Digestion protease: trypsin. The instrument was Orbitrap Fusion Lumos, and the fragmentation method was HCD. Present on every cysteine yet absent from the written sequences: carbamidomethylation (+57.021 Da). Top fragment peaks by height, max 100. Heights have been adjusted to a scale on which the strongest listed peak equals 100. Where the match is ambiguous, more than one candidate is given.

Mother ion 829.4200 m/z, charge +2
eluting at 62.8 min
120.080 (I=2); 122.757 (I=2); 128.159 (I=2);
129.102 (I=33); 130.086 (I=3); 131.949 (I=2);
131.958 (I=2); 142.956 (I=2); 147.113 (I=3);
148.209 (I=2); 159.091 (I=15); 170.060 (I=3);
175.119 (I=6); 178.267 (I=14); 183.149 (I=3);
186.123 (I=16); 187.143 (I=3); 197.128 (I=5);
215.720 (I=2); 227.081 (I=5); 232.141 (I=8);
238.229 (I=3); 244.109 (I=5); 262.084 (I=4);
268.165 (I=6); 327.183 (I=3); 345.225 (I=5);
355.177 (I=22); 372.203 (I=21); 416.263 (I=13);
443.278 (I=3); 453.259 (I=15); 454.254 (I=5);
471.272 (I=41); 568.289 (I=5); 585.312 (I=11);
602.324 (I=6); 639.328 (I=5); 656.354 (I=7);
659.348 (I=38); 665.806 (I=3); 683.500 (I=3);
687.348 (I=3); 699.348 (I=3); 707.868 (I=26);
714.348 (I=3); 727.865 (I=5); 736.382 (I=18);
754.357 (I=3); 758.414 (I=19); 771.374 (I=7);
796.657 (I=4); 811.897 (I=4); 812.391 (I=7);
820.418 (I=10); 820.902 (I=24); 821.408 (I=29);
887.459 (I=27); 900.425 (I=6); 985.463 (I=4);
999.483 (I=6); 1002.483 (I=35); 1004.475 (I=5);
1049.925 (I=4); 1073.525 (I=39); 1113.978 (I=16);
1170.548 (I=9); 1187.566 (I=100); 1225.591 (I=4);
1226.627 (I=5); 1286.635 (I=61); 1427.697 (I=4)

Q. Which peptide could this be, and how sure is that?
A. WGKVNADEVGGEALGR
ID confidence: 99%

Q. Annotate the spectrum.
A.
| m/z | ion |
|---|---|
| 1187.57 | y12+ |
| 1286.64 | y13+ |
| 471.27 | b4+ |
| 1073.53 | y11+ |
| 659.35 | y7+ |
| 1002.48 | y10+ |
| 821.41 | precursor-NH3++ isotope |
| 887.46 | y9+ |
| 707.87 | y14++ |
| 820.90 | precursor-NH3++ |
| 355.18 | b3-NH3+ |
| 372.20 | b3+ |
| 758.41 | y8+ |
| 736.38 | y15++ |
| 186.12 | GK internal |
| 159.09 | imm W |
| 453.26 | b4-H2O+ |
| 416.26 | y4+ |
| 585.31 | b5+ |
| 820.42 | precursor-H2O++ |
| 1170.55 | y12-NH3+ |
| 232.14 | y2+ |
| 771.37 | b7+ |
| 656.35 | b6+ |
| 999.48 | b9+ |
| 900.43 | b8+ |
| 602.32 | y6+ |
| 175.12 | y1+ |
| 244.11 | b2+ |
| 568.29 | b5-NH3+ |
| 345.23 | y3+ |
| 727.87 | y15-NH3++ |
| 639.33 | b6-NH3+ |
| 985.46 | y10-NH3+ |
| 754.36 | b7-NH3+ |
| 699.35 | y14-NH3++ |
| 443.28 | a4+ |

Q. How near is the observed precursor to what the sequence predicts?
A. The calculated value is m/z 829.4183, and the resulting error is +2.1 ppm.

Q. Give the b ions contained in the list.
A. b2, b3, b4, b5, b6, b7, b8 and b9.

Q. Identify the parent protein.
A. Beta-globin (Hbbt1, A8DUK2), residues 16 to 31; it is shared, with other genes numbering 1.

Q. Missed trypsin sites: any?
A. 1 skipped, after K3.